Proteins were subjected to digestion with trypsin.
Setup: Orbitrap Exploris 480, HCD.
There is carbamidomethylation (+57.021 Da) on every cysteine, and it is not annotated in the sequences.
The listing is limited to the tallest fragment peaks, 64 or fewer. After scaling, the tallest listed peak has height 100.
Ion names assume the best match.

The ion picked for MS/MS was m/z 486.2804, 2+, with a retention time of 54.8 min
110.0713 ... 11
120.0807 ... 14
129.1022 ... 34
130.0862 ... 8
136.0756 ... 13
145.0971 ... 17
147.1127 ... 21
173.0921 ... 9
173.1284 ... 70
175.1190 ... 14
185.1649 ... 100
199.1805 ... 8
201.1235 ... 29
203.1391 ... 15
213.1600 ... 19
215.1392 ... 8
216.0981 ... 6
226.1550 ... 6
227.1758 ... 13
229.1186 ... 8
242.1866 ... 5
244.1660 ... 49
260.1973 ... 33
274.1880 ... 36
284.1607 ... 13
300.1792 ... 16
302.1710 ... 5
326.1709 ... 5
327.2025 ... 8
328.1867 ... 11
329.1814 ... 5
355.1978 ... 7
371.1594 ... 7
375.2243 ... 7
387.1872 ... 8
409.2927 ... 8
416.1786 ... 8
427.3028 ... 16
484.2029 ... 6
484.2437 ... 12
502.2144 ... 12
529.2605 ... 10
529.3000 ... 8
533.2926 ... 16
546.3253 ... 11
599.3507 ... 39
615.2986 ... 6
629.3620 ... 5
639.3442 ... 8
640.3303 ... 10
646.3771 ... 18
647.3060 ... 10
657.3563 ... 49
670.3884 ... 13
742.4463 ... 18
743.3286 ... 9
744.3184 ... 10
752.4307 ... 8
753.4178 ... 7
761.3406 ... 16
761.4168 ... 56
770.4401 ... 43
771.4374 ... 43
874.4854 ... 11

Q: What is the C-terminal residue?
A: R, arginine.

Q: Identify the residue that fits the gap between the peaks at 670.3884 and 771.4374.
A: The separation is 101.0490, consistent with threonine (T) at residue mass 101.0477.

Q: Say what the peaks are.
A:
173.1284	a2
175.1190	y1
201.1235	b2
274.1880	y2
284.1607	b3-H2O
300.1792	y5++
302.1710	b3
326.1709	int. PLD
328.1867	int. LDV
355.1978	b4-H2O
599.3507	y5
670.3884	y6
771.4374	y7

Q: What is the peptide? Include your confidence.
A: SLTAPLDVR 99%

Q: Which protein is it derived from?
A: Type II toxin-antitoxin system prevent-host-death family antitoxin (GQ588_04045, A0A857DF22), residues 115 to 123.

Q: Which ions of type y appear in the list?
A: y1, y2, y5, y6 and y7.